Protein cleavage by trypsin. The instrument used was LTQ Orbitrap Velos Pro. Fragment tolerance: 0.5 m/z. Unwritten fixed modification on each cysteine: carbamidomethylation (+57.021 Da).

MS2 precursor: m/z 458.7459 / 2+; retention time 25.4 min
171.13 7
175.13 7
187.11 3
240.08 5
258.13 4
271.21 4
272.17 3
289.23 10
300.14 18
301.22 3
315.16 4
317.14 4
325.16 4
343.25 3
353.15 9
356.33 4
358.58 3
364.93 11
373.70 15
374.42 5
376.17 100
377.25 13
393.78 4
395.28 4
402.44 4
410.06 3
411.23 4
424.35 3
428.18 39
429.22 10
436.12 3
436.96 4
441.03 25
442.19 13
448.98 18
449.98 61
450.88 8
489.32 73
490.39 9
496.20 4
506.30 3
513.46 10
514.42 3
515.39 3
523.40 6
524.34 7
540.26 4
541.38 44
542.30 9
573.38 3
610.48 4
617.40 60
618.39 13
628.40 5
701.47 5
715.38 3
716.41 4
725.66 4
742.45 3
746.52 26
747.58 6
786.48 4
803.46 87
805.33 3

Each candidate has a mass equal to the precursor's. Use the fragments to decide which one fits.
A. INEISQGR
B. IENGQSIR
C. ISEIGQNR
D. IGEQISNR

IGEQISNR, choice D.

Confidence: 0.99
Identified fragments:
- b2, 171.13
- y1, 175.13
- y2-H2O, 271.21
- y2, 289.23
- b3, 300.14
- y6-H2O²⁺, 364.93
- y6²⁺, 373.70
- y3, 376.17
- y3 M+1, 377.25
- b4-NH3, 411.23
- b4, 428.18
- b4 M+1, 429.22
- prec-H2O²⁺, 449.98
- y4, 489.32
- y4 M+1, 490.39
- b5-H2O, 523.40
- b5-NH3, 524.34
- b5, 541.38
- b5 M+1, 542.30
- y5, 617.40
- y5 M+1, 618.39
- b6, 628.40
- b7, 742.45
- y6, 746.52
- y6 M+1, 747.58
- y7-NH3, 786.48
- y7, 803.46